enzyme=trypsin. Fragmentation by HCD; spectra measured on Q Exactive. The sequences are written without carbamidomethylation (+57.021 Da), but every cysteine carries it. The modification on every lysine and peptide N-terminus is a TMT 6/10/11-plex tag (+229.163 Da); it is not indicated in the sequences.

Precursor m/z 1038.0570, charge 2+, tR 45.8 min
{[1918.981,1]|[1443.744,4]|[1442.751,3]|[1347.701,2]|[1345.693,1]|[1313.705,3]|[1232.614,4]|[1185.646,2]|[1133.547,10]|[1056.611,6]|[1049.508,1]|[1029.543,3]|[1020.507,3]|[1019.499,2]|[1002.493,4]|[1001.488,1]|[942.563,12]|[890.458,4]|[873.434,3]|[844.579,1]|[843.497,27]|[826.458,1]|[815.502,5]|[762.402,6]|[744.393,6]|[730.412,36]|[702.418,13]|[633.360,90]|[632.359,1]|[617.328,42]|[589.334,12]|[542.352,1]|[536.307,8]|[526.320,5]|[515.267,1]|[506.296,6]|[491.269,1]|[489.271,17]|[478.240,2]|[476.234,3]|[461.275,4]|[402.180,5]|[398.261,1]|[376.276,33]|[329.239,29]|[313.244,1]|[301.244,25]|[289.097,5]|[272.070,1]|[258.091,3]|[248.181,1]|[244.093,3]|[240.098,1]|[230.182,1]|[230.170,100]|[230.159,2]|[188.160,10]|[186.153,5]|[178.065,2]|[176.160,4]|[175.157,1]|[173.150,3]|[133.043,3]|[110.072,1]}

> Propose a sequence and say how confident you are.
VCQLLVNEQEPCK (prob. 0.99)

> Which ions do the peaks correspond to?
intact tag = 230.170, y3 = 633.360, b3 = 617.328, b4 = 730.412, y1 = 376.276, b1 = 329.239, b5 = 843.497, a1 = 301.244, b2 = 489.271, a4 = 702.418, a3 = 589.334, b6 = 942.563, y7 = 1133.547, y2 = 536.307, b7 = 1056.611, y4 = 762.402, y4-H2O = 744.393, internal-CQL = 402.180, a5 = 815.502, internal-CQ = 289.097, b10 13C = 1443.744, a2 = 461.275, y5 = 890.458, y8 = 1232.614, b10 = 1442.751, prec-NH3(2+) = 1029.543, y5-NH3 = 873.434, internal-NE = 244.093, b9 = 1313.705, imm. C(cam) = 133.043, internal-PC = 258.091, y6 = 1019.499, b8 = 1185.646, internal-CQLL = 515.267, y9 = 1345.693, y6-H2O = 1001.488

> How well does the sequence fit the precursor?
The theoretical m/z is 1038.0551, which gives an error of +1.8 ppm.

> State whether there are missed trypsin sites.
No missed sites.